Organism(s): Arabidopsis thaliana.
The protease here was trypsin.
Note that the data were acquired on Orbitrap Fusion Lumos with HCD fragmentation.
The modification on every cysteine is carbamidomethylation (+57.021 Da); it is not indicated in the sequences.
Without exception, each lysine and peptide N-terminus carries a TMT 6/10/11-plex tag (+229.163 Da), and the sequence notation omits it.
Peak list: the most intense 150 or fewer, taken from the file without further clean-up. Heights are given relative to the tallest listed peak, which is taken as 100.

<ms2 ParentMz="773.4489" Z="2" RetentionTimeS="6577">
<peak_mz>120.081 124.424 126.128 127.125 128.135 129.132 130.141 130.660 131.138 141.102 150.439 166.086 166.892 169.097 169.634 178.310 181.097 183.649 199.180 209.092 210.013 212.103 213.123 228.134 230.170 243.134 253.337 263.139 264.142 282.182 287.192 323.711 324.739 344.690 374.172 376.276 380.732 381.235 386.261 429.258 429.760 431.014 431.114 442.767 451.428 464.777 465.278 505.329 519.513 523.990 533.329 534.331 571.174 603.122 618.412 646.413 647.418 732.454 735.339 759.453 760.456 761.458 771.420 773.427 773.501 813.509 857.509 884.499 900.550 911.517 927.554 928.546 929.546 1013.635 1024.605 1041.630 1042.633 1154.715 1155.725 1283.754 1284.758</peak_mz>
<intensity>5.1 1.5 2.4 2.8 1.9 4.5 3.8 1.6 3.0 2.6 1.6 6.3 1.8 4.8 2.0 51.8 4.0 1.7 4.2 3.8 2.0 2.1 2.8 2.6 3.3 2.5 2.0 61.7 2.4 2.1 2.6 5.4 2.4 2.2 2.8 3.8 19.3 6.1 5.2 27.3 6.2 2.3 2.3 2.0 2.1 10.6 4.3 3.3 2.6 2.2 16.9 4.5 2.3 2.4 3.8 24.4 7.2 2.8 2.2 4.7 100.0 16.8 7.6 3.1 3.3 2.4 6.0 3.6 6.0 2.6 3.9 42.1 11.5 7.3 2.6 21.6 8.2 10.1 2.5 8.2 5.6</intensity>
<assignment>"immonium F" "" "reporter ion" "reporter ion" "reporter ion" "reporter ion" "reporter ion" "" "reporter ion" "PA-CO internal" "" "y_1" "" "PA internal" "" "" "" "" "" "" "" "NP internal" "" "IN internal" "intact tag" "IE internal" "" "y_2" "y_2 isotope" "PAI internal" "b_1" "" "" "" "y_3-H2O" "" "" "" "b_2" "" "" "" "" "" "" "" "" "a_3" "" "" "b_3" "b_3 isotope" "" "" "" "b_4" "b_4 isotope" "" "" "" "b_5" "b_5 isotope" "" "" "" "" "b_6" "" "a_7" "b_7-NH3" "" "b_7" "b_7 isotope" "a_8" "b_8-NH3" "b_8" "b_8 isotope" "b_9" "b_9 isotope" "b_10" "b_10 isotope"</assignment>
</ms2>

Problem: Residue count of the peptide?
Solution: 12 amino acid residues.

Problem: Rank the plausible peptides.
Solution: GVFINPAIIEPF (firm, 99%)

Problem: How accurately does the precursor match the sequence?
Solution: The deviation from the calculated m/z of 773.4476 is +1.7 ppm.

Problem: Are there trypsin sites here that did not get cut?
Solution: The peptide contains none.

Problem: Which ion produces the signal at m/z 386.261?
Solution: The peak at m/z 386.261 comes from b_2, that is, the first 2 residues (GV), charge 1+.

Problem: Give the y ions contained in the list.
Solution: y1 and y2.